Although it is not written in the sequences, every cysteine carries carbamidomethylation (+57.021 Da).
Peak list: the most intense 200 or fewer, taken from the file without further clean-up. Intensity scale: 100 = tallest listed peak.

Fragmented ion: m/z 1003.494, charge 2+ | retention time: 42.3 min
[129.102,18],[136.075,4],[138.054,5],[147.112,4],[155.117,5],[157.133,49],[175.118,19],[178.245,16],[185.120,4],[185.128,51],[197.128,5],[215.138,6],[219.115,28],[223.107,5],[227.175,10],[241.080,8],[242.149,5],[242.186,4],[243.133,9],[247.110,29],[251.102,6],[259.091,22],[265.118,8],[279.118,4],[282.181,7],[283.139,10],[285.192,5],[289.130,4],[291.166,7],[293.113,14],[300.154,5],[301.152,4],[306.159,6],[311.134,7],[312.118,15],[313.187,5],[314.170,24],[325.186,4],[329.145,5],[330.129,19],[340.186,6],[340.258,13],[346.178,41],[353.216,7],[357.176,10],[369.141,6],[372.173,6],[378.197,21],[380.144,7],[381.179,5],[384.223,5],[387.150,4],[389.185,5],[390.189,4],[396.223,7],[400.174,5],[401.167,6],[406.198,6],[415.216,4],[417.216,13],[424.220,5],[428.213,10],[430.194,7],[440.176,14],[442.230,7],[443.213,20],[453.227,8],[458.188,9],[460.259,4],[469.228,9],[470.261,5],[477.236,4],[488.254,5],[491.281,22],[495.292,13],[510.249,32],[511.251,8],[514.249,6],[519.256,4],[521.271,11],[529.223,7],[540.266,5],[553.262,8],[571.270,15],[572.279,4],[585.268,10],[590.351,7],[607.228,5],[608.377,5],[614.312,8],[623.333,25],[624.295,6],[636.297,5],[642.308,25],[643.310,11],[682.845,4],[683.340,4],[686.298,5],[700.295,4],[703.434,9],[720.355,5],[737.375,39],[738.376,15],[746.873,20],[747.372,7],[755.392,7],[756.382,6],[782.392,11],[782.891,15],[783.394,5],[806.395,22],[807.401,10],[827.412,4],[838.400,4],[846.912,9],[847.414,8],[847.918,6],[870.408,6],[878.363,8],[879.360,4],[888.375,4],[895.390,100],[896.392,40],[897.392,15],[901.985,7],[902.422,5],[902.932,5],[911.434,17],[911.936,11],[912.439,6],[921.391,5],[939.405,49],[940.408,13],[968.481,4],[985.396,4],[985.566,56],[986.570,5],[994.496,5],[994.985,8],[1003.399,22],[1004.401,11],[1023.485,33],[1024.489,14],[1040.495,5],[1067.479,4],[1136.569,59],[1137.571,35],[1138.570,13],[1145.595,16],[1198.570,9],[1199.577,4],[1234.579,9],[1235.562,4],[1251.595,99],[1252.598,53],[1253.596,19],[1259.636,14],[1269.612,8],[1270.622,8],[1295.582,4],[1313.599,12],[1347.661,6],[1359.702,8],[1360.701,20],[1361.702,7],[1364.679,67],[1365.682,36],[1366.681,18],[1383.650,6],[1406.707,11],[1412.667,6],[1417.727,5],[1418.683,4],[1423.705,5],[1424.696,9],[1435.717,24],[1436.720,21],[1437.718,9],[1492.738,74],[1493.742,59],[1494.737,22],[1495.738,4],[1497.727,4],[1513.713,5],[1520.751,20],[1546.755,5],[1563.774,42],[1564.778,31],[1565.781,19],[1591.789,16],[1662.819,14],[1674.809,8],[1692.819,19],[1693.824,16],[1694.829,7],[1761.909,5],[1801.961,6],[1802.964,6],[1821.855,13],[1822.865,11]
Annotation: none made
Rank 1: not identified
Precursor neutral mass: 2004.973 Da

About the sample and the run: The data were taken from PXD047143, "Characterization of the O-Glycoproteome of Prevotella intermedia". The sample was obtained from Prevotella intermedia ATCC 25611 = DSM 20706. Experimental condition: strain: ATCC 25611. The proteins underwent trypsin digestion. Recorded on Orbitrap Fusion Lumos.